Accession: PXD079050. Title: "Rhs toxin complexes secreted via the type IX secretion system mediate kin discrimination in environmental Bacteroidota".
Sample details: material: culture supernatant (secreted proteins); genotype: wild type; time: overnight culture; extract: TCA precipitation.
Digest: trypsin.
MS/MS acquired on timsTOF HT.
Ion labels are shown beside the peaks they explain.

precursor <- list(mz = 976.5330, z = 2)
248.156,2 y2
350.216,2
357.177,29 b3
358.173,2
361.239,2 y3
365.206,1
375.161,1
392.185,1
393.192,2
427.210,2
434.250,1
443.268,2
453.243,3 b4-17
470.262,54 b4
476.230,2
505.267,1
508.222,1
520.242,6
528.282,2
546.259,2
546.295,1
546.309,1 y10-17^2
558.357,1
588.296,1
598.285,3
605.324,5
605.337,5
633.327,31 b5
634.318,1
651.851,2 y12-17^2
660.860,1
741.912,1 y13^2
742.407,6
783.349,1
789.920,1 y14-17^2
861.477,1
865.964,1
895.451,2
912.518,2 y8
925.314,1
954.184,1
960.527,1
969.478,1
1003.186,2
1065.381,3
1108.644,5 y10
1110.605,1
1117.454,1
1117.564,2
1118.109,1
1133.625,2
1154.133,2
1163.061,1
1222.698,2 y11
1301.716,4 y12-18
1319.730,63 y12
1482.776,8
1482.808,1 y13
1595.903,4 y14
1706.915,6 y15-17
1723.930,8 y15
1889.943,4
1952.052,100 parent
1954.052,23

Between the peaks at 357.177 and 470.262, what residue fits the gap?
Gap: 113.085 | Match: leucine or isoleucine (L/I) | Residue mass: 113.084

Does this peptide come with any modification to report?
Negative.

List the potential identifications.
DIQLYPNPVSDVLHITK
ID confidence: 0.99